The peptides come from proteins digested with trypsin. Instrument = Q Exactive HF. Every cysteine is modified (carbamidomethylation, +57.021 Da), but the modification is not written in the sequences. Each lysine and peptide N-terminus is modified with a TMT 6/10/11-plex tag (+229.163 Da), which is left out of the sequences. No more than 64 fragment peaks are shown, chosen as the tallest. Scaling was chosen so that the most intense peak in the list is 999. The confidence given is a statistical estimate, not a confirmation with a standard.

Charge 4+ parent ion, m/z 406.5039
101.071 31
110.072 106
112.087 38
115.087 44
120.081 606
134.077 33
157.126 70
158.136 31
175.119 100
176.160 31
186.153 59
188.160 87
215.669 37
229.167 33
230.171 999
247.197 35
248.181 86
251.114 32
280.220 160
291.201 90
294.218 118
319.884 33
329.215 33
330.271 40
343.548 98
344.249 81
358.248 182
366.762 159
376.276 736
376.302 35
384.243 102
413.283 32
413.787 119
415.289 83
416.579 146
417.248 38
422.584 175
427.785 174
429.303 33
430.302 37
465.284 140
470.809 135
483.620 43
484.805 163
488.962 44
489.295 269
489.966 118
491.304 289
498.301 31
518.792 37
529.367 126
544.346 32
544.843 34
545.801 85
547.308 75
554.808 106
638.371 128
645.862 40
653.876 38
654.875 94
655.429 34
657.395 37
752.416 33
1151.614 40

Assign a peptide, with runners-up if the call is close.
KQRNFDK
Confidence: near certain
Other candidates: none found

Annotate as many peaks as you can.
[(101.071, "immonium Q"), (112.087, "immonium R-NH3"), (120.081, "immonium F"), (230.171, "intact tag"), (291.201, "b3³⁺"), (294.218, "b1²⁺"), (329.215, "b4³⁺"), (358.248, "b2²⁺"), (376.276, "y1"), (416.579, "b6³⁺"), (427.785, "b3-NH3²⁺"), (484.805, "b4-NH3²⁺"), (491.304, "y2"), (518.792, "y6²⁺"), (638.371, "y3"), (752.416, "y4")]

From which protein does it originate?
Myosin-2 (Myh2, G3UW82), residues 1452 to 1458; it is shared, with other genes numbering 7.

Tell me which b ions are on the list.
b1, b2, b3, b4 and b6.

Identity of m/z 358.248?
Assignment for m/z 358.248: b2²⁺, i.e. the first 2 residues (KQ), charge 2+.

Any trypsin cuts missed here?
Uncut after K1 and R3; total 2.